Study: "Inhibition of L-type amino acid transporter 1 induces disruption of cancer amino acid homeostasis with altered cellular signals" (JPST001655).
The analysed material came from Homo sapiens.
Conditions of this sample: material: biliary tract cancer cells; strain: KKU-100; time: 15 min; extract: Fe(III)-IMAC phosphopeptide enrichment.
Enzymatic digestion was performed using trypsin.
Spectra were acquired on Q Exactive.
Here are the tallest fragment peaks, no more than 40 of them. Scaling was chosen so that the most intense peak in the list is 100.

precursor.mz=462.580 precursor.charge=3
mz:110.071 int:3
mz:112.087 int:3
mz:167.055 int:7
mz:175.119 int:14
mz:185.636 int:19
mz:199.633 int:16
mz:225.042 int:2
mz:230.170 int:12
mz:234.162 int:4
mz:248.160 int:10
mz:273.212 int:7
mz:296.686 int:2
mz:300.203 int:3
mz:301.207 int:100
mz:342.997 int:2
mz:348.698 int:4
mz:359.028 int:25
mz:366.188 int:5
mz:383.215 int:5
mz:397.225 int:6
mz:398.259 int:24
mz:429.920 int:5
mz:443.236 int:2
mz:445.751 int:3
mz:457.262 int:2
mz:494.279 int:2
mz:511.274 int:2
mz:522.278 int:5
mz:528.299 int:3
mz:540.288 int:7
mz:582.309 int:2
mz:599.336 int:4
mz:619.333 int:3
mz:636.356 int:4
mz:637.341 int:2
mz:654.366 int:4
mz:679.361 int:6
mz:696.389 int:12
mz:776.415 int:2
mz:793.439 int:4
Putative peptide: [TMT6plex]-APPPPAAGS[Phospho]RR
ID confidence: 0.99
Alternative assignments: none close
Calculated monoisotopic mass: 1384.7179 Da
Explained intensity: 59%
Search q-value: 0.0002
What each peak is: 112.087 -> imm(R-17) | 175.119 -> y1 | 230.170 -> tag ion | 273.212 -> a1 | 301.207 -> b1 | 348.698 -> y7-98^2 | 397.225 -> y8-98^2 | 398.259 -> b2 | 429.920 -> parent-98^3 | 445.751 -> y9-98^2 | 457.262 -> y4-98 | 494.279 -> y10-98^2 | 528.299 -> y5-98 | 599.336 -> y6-98 | 696.389 -> y7-98 | 793.439 -> y8-98